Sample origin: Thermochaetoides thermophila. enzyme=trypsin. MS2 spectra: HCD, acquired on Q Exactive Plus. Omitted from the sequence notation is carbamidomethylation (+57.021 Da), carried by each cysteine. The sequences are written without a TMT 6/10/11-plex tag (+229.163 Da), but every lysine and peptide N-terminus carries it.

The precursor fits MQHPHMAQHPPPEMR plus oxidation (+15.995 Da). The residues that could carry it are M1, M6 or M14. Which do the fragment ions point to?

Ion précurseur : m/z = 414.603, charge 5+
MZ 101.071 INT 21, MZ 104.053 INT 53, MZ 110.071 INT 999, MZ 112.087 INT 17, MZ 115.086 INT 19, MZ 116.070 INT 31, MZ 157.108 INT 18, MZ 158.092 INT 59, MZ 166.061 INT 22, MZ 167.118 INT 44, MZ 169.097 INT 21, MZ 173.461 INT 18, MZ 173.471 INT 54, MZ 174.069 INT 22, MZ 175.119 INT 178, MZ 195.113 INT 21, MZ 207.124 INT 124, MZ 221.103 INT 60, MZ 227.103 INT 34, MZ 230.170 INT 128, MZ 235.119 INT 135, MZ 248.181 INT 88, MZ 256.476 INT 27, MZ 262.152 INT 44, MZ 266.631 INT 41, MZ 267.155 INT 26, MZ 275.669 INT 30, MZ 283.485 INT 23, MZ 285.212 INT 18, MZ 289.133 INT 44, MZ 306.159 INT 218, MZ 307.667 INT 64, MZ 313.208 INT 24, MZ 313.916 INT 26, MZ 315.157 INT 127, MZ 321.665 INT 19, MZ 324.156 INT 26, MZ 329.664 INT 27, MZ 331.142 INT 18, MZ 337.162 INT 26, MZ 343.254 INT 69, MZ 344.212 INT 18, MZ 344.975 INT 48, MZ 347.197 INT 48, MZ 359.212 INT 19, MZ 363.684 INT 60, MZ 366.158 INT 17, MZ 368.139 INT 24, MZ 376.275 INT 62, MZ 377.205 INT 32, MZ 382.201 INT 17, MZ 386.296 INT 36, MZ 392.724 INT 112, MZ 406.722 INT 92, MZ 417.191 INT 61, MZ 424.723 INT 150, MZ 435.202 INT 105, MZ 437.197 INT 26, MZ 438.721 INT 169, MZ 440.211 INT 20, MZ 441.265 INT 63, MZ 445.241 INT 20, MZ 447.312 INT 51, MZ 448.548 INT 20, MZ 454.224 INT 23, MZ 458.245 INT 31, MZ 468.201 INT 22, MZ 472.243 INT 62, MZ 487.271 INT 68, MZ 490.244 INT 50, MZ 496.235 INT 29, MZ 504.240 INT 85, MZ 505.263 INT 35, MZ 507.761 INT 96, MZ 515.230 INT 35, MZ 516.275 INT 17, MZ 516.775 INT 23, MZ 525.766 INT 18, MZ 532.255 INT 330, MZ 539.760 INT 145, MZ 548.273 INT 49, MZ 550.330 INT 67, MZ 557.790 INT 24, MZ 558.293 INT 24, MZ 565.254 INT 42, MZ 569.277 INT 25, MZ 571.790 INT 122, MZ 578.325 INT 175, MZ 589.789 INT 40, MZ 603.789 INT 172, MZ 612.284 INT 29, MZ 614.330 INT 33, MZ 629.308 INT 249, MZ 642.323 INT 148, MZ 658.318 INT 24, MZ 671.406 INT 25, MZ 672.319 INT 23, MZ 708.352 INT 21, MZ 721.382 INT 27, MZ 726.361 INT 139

When tested against b5^2 at 438.721, b2 at 505.263 and b3 at 642.323, the placement at M1 holds and the placement at M6 does not. The signal assigned to y2 at 306.159, y4 at 532.255 and y5 at 629.308 is compatible with M1 and not with M14. The peptide is M(ox)QHPHMAQHPPPEMR, with the modification on M1.

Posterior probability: 0.99
Interpreted peaks:
- 175.12: y1
- 306.16: y2
- 435.20: y3
- 532.26: y4
- 266.63: y4^2
- 629.31: y5
- 315.16: y5^2
- 726.36: y6
- 363.68: y6^2
- 377.21: b1
- 505.26: b2
- 642.32: b3
- 321.67: b3^2
- 438.72: b5^2
- 504.24: b6^2
- 539.76: b7^2
- 603.79: b8^2
- 672.32: b9^2
- 448.55: b9^3
- 157.11: y1-H2O
- 158.09: y1-NH3
- 289.13: y2-NH3
- 417.19: y3-H2O
- 515.23: y4-NH3
- 612.28: y5-NH3
- 708.35: y6-H2O
- 441.27: b2-CH4SO
- 578.33: b3-CH4SO
- 614.33: a3
- 167.12: internal PP-CO
- 195.11: internal PP
- 207.12: internal HP-CO
- 227.10: internal PE
- 235.12: internal HP
- 324.16: internal PPE
- 331.14: internal MAQ
- 337.16: internal AQH
- 366.16: internal PHM
- 437.20: internal PHMA
- 468.20: internal HMAQ
- 565.25: internal PHMAQ
- 101.07: imm Q
- 104.05: imm M
- 110.07: imm H
- 112.09: imm R-NH3
- 230.17: cleaved tag